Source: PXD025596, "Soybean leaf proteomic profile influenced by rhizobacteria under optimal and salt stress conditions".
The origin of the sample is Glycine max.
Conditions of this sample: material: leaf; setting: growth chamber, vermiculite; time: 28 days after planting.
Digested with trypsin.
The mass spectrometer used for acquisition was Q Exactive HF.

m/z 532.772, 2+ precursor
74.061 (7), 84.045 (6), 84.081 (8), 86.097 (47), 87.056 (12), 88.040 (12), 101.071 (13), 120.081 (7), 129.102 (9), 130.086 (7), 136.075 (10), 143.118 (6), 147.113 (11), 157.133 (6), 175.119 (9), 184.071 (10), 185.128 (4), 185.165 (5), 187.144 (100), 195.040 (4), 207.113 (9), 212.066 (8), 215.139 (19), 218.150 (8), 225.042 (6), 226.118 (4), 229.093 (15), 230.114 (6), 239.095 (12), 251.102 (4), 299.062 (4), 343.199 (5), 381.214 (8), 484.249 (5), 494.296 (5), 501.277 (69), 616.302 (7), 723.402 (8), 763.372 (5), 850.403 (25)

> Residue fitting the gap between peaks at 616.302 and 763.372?
Here the gap is 147.070, a match for phenylalanine (F) with its residue mass of 147.068.

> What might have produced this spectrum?
TLSFDPQTR
Reliability: 0.99

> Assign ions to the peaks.
175.119 (y(1)) | 501.277 (y(4)) | 616.302 (y(5)) | 763.372 (y(6)) | 850.403 (y(7)) | 215.139 (b(2)) | 484.249 (y(4)-NH3) | 74.061 (a(1)) | 187.144 (a(2)) | 226.118 (internal-PQ) | 230.114 (internal-QT) | 84.045 (Q-NH3 immonium) | 86.097 (L/I immonium) | 88.040 (D immonium) | 101.071 (Q immonium) | 120.081 (F immonium)

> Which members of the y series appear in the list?
y1, y4, y5, y6 and y7.

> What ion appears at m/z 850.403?
The identity of the m/z 850.403 peak is y(7): the last 7 residues (SFDPQTR), charge 1+.